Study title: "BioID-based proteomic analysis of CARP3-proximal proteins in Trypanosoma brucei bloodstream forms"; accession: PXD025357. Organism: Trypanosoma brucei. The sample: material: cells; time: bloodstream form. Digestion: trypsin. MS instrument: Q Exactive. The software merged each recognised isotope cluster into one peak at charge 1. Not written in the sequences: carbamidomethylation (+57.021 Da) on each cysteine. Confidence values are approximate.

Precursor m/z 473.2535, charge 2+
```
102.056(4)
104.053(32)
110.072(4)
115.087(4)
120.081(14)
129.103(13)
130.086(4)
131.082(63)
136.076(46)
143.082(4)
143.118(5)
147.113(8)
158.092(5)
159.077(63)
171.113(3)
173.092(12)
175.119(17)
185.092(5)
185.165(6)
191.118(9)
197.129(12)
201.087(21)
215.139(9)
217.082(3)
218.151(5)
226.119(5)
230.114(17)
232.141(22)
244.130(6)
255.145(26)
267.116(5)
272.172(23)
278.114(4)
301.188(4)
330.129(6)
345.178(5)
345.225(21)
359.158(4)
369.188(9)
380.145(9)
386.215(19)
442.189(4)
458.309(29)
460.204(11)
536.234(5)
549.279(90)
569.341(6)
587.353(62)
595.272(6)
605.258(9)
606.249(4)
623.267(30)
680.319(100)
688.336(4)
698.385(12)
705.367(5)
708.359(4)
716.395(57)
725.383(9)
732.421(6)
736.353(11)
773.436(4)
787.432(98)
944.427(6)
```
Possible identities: {"SAAEELLGR": "99%"}
Monoisotopic mass: 944.4927 Da
Share of listed intensity explained: 48%
Bonds covered: 7 of 8
From protein: Heat shock protein, putative (Tb10.389.0880, Q388X2)
Residues: 358-366
Observed mass: 944.492 Da
Identified fragments: 102.056 -> E immonium, 115.087 -> int(AA-CO), 131.082 -> a2, 143.082 -> int(AA), 143.118 -> int(LG-CO), 158.092 -> y1-NH3, 159.077 -> b2, 171.113 -> int(LG), 173.092 -> int(AE-CO), 175.119 -> y1, 201.087 -> int(AE), 230.114 -> b3, 232.141 -> y2, 330.129 -> int(AEE), 345.225 -> y3, 359.158 -> b4, 458.309 -> y4, 569.341 -> y5-H2O, 587.353 -> y5, 698.385 -> y6-H2O, 716.395 -> y6, 787.432 -> y7